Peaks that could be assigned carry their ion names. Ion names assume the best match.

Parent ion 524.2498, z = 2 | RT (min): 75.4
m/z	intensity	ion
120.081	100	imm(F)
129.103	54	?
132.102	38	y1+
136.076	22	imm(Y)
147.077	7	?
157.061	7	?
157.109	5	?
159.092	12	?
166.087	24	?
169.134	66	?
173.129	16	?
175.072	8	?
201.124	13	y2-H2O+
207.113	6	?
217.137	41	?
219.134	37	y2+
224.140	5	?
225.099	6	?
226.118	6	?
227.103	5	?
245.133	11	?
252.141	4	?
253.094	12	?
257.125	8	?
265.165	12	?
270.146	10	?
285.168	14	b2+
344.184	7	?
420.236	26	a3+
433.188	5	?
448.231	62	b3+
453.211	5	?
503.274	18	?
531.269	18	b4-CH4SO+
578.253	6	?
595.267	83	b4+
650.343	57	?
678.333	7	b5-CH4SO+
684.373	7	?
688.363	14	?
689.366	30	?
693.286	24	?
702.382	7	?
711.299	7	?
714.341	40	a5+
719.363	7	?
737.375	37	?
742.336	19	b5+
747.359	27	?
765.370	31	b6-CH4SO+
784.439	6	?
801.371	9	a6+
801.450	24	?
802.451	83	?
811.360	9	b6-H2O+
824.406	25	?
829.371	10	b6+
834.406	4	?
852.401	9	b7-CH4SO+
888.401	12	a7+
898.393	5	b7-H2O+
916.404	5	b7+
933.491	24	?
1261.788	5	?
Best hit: RQYM[Oxidation]FSSL
Posterior probability: 99%
Intensity explained: 43% | Backbone bonds with an ion: 6 of 7 | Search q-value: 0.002 | Protein: X-ray repair cross-complementing protein 5 (XRCC5, P13010) | Protein positions: 431-438 | Neutral mass: 1046.485 Da

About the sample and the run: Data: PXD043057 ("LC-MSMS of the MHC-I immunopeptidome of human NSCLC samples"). The sample was prepared from Homo sapiens. Conditions of this sample: material: lung tumor tissue; clinical group: non-small cell lung carcinoma; extract: MHC class I immunoprecipitation (W6/32), eluted peptides. The peptides went into the measurement without being digested by a protease. Instrument used: orbitrap.